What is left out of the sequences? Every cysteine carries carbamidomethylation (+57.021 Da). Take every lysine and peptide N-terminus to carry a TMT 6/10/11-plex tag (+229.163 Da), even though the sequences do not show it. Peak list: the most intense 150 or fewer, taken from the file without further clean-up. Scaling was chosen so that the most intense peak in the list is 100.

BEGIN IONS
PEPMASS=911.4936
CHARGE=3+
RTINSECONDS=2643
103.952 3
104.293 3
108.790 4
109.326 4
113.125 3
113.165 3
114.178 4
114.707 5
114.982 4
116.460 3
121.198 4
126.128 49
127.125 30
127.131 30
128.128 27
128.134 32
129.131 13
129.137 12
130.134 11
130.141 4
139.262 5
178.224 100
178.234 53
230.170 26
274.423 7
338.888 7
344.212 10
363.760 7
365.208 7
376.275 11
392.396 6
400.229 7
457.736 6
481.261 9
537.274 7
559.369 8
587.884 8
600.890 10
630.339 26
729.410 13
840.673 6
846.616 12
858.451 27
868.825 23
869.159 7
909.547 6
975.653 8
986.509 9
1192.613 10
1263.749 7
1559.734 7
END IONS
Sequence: NATNVEQSFM[Oxidation]TM[Oxidation]AAEIKK, 0.99
Elemental formula: C109[13C]12H201N26[15N]3O37S2
Calculated mass: 2731.4493 Da
Precursor error: +3.5 ppm
Backbone bonds with an ion: 9 of 17
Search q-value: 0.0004
Fragment ions: 376.275: y(1); 846.616: y(3); 975.653: y(4); 559.369: y(6)(2+); 344.212: b(1); 630.339: b(4); 729.410: b(5); 858.451: b(6); 986.509: b(7); 230.170: intact tag; 126.128: reporter ion; 127.125: reporter ion; 127.131: reporter ion; 128.128: reporter ion; 128.134: reporter ion; 129.131: reporter ion; 129.137: reporter ion; 130.134: reporter ion; 130.141: reporter ion

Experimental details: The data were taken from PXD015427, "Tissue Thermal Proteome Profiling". The sample was sourced from Rattus norvegicus. Proteolytic enzyme: trypsin. Mass spectrometer: Q Exactive. Fragmentation method: HCD.